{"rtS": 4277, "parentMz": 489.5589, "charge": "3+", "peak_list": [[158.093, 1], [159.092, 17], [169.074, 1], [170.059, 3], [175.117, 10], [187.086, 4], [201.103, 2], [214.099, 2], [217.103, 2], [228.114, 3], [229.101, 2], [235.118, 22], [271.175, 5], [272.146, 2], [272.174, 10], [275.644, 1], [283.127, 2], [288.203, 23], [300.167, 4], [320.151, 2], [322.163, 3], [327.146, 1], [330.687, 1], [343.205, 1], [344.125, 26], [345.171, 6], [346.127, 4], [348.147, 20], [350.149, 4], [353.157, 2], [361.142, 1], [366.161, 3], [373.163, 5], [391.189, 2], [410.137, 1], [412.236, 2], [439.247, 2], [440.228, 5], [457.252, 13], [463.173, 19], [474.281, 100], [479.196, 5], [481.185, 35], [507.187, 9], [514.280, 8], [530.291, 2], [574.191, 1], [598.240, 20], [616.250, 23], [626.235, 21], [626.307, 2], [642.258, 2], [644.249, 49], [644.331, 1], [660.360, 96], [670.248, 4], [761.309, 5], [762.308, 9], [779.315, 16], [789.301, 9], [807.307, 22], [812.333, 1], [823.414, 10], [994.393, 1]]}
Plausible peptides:
* HPMDYYWWLR, 0.99
Mods: none
Chemical formula: C72H91N17O15S
Monoisotopic mass: 1465.6601 Da
Share of listed intensity explained: 83%
Precursor neutral mass: 1465.655 Da
Marked peaks:
y1-NH3 158.093
Imm-W 159.092
y1 175.117
internal PM 229.101
b2 235.118
y2-NH3 271.175
y2 288.203
y4 2+ 330.687
internal PMD 344.125
internal WW-CO 345.171
b3-H2O 348.147
internal YW 350.149
b3 366.161
internal WW 373.163
internal MDY 410.137
y3-NH3 457.252
b4-H2O 463.173
y3 474.281
b4 481.185
internal PMDY 507.187
a5 616.250
b5-H2O 626.235
b5 644.249
y4 660.360
internal PMDYY 670.248
a6 779.315
b6-H2O 789.301
b6 807.307
y5 823.414

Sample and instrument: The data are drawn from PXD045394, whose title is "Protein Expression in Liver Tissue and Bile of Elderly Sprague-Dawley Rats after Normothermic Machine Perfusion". Derived from Rattus norvegicus. Sample conditions: strain: Sprague-Dawley; material: liver tissue. Proteins were subjected to digestion with trypsin. What were the spectra measured on? impact II.